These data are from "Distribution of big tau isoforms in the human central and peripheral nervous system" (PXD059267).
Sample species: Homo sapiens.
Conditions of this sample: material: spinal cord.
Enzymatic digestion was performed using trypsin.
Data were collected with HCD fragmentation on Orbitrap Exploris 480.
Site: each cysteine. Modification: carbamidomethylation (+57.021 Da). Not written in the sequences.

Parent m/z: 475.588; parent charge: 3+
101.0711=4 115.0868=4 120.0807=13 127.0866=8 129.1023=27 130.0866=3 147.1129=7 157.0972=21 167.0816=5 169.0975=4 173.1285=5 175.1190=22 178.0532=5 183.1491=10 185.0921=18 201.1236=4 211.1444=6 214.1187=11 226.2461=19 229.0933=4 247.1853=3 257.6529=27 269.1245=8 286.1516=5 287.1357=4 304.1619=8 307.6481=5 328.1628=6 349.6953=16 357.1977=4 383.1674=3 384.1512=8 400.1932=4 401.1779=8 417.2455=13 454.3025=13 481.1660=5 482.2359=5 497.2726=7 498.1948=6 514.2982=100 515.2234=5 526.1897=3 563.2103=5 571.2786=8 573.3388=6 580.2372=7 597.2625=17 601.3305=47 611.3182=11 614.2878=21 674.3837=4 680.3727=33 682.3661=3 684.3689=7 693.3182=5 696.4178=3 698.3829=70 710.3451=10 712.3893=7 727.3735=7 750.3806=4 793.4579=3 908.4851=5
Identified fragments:
internal-PS-CO 157.10
internal-PS-H2O 167.08
y1 175.12
internal-LP-CO 183.15
internal-PS 185.09
internal-LP 211.14
b2 214.12
internal-NN 229.09
y4^2 257.65
y2-H2O 286.15
y2-NH3 287.14
y2 304.16
b5^2 307.65
b3 328.16
y6^2 349.70
internal-NNK(+43.01) 400.19
internal-NK(+43.01)D 401.18
y3 417.25
b4-NH3 482.24
y4-NH3 497.27
y4 514.30
internal-NNK(+43.01)D 515.22
b5-NH3 597.26
y5 601.33
b5 614.29
y6-H2O 680.37
y6 698.38
b6-NH3 710.35
b6 727.37
y7-H2O 793.46
y8-H2O 908.49
Call: VNNK(+43.01)DLPSPIER (confidence 0.85); else (+43.01)-VNNKDLPSPIER (confidence 0.05)
The site of the modification is ambiguous.
Explained intensity: 70%; Bonds covered: 9 of 11; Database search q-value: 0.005; Observed mass: 1423.742 Da